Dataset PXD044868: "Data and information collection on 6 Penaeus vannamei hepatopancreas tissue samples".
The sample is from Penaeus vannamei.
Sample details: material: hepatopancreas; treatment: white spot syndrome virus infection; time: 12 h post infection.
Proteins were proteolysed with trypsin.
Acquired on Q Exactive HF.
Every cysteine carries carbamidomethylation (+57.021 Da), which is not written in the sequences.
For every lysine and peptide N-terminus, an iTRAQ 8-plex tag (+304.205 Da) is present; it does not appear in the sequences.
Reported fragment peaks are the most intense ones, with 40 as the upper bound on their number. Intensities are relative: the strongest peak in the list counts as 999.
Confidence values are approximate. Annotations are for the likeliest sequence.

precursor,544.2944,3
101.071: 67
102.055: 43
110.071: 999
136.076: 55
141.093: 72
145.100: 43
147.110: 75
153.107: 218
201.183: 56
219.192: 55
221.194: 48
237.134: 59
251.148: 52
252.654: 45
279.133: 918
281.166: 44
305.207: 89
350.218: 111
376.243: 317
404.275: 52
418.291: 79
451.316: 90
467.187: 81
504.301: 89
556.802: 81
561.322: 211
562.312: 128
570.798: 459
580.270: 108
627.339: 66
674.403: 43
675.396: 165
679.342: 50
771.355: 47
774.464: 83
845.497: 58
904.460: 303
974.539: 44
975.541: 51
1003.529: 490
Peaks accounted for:
  110.071 immonium H
  279.133 y2
  1003.529 b7
  570.798 b8++
  376.243 b1
  904.460 b6
  561.322 b3
  350.218 int(VHL)
  504.301 b2
  467.187 int(DDVH)
  101.071 immonium Q
  627.339 b9++
  237.134 int(VH)
  136.076 immonium Y
  251.148 int(HL)
  674.403 b4
Proposed sequence: AQGLDDVHLVPY - near certain, 99%
Calculated monoisotopic mass: 1629.8669 Da
Precursor error: -3.4 ppm
Explained intensity: 70%
Protein match: glutamate carboxypeptidase II (C7M84_003149, A0A423TNU3)
Protein's organism: Penaeus vannamei
Precursor neutral mass: 1629.861 Da